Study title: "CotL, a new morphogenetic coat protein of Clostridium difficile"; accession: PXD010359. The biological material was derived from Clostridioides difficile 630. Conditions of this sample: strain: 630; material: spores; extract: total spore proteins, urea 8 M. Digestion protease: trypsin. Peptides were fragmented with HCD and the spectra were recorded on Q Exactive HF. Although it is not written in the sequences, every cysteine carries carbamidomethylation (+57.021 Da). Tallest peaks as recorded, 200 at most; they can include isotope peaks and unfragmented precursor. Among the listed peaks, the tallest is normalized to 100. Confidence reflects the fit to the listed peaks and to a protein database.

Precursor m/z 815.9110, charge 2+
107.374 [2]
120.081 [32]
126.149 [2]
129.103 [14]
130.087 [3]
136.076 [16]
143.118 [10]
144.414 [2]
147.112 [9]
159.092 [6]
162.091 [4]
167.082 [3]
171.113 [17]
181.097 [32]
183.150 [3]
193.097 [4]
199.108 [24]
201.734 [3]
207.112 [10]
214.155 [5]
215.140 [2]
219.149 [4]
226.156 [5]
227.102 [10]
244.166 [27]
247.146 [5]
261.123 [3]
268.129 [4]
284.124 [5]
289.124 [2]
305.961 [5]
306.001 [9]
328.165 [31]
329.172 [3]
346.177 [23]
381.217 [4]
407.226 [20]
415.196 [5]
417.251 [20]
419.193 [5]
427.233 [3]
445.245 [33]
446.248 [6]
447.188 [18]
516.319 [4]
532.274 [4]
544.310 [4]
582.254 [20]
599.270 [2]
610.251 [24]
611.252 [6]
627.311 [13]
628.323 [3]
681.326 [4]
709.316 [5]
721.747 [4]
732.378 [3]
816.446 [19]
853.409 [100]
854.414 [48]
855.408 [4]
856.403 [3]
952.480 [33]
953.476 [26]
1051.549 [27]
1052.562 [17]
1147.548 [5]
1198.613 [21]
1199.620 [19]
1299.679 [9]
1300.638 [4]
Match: FSPTFVVPEGYYPK
Confidence: very high
Mods: none; Calculated mass: 1629.8079 Da; Backbone bonds with an ion: 9 of 13; Protein's organism: Clostridioides difficile; Neutral mass: 1629.807 Da; Order not shown by the fragments: F1-P3, P8-E9, G10-Y11
Ion assignments:
853.409,y7
854.414,y7 iso1
952.480,y8
445.245,internal PTFV
181.097,internal PT-H2O
120.081,imm F
328.165,internal PTF-H2O
244.166,y2
1051.549,y9
953.476,y8 iso1
199.108,internal PT
610.251,internal PEGYY
346.177,internal PTF
1198.613,y10
407.226,y3
1199.620,y10 iso1
447.188,internal PEGY
171.113,internal PT-CO
136.076,imm Y
129.103,y1-H2O
627.311,y5
227.102,internal PE
207.112,a2
1299.679,y11
147.112,y1
446.248,internal PTFV iso1
611.252,internal PEGYY iso1
284.124,internal PEG
247.146,internal FV
415.196,b4-H2O
226.156,y2-H2O
544.310,internal PTFVV
219.149,internal FV-CO
261.123,internal YP
130.087,y1-NH3
329.172,internal PTF-H2O iso1